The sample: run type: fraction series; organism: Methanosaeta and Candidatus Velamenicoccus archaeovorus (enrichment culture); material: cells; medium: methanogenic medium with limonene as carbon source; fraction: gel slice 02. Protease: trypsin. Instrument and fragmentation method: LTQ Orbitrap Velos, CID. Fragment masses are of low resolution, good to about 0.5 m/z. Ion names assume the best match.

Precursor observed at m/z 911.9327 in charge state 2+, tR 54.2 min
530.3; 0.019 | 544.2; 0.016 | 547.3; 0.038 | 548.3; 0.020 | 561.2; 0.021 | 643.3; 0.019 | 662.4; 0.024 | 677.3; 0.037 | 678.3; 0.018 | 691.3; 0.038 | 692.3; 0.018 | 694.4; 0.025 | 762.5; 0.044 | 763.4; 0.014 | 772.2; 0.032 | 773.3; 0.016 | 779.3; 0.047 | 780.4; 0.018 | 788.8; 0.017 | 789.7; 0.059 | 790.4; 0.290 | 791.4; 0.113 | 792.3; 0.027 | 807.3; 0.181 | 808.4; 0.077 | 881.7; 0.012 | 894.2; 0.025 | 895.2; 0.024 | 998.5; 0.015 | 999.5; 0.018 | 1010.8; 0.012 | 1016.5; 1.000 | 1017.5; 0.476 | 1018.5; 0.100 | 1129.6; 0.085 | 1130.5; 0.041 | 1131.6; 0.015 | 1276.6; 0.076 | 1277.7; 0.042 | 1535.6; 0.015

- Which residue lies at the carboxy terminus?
  Arginine, i.e. R.

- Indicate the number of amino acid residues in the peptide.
  16 residues long.

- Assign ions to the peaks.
  662.4 is y6 | 1016.5 is y9 +PEQ | 1129.6 is y10 +I | 694.4 is b6 | 807.3 is b7 +I | 1535.6 is b14 | 772.2 is y7-H2O | 998.5 is y9-H2O | 677.3 is b6-NH3 | 779.3 is a7 | 790.4 is y7 or b7-NH3 | 678.3 is b6-NH3 iso1 | 808.4 is b7 iso1 | 1017.5 is y9 iso1 | 1130.5 is y10 iso1

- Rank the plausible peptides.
  * FVGNEFIPEQDSGDLR - 99%

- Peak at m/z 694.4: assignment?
  m/z 694.4 represents b6, namely the first 6 residues (FVGNEF), charge 1+.

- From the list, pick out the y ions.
  y6, y9 and y10.

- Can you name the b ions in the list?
  b6, b7 and b14.